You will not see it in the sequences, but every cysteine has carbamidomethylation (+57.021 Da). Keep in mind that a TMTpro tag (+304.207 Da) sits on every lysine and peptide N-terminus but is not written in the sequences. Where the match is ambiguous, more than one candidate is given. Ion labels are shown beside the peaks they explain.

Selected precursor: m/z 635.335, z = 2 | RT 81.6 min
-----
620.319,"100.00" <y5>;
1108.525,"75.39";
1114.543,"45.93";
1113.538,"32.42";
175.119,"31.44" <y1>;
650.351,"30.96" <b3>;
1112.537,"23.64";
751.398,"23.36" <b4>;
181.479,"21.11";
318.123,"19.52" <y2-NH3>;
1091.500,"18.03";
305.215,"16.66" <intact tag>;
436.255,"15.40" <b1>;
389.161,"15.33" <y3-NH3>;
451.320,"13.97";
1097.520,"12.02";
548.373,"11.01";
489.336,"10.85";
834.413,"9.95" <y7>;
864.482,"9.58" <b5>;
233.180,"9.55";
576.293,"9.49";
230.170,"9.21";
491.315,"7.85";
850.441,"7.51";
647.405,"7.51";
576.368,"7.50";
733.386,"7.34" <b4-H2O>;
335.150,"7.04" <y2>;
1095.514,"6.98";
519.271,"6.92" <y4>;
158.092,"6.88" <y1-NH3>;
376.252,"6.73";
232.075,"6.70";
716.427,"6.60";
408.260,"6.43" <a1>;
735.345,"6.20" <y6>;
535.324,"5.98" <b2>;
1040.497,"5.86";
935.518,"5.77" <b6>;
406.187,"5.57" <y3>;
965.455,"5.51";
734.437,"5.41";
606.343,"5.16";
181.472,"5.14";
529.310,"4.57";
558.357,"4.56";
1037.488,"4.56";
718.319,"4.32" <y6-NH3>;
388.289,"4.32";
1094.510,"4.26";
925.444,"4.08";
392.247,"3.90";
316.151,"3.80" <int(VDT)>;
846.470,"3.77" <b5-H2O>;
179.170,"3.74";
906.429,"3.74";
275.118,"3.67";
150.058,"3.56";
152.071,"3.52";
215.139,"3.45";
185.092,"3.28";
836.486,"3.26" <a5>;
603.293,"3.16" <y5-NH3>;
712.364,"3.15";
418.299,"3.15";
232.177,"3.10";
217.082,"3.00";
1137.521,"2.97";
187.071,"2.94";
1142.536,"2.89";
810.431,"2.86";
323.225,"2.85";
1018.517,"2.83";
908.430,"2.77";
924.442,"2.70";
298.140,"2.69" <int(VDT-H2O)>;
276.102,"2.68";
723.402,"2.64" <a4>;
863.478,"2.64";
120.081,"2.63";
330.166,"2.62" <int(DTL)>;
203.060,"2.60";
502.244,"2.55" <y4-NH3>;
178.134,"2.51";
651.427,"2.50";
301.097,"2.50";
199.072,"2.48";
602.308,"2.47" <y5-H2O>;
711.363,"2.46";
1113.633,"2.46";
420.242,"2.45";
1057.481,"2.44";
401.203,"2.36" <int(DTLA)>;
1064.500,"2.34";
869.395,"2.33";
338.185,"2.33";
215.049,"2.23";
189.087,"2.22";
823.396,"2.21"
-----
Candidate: MVDTLACR (confident, 99%)
PTMs: only the fixed ones | Elemental formula: C46[13C]7H93N13[15N]2O16S2 | Explained intensity: 42% | Bonds covered: 7 of 7 | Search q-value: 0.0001 | From protein: Huntingtin (Htt, P42859) | Protein's organism: Mus musculus

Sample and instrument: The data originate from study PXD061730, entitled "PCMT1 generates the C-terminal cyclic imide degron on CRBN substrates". Species in the dataset: Homo sapiens and Mus musculus. Conditions of this sample: run type: fraction series; material: hippocampus; tmt channels: wild type and Crbn knockout mice (4 each); fraction: 7. Protease for the digest: trypsin. MS/MS on Orbitrap Eclipse, fragmentation by HCD.